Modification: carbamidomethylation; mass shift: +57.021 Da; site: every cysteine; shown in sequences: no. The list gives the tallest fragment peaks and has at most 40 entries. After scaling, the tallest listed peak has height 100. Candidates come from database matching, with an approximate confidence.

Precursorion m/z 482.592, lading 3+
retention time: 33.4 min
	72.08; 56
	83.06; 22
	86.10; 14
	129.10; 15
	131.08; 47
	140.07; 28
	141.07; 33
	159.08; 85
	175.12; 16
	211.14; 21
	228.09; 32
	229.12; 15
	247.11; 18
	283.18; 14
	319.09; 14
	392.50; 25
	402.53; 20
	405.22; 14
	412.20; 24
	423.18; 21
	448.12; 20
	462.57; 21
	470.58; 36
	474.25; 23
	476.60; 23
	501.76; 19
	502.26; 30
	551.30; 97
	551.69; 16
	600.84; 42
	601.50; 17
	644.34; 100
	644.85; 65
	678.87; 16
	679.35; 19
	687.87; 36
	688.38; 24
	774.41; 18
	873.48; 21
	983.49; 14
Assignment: ASSVVEVQDDKIR, 0.99
Modifications: none | Molecular formula: C60H104N18O23 | Share of listed intensity explained: 52% | Cleavages seen: 7 of 12 | From protein: La-related protein 1B (L484_016028, W9RMM6) | Position in protein: 457-469 | Observed mass: 1444.754 Da | Residues whose order the peaks leave open: S3-V4, Q8-I12
Fragment annotation: y1+ 175.12, y6+ 774.41, y7+ 873.48, y8++ 501.76, y9++ 551.30, y11++ 644.34, y12++ 687.87, b2+ 159.08, y12-H2O++ 678.87, y12-NH3++ 679.35, b2-H2O+ 141.07, b3-H2O+ 228.09, a2+ 131.08, internal VE 229.12, imm V 72.08, imm L/I 86.10

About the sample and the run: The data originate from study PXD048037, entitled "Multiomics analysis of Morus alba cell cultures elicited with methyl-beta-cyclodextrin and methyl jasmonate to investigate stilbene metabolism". The sample was obtained from Morus alba. Experimental condition: material: suspension culture cells; extract: total protein, phenol extraction, tryptic digest. Peptides were generated by digestion with trypsin. Spectra from 6550 iFunnel Q-TOF LC/MS, fragmentation method CID.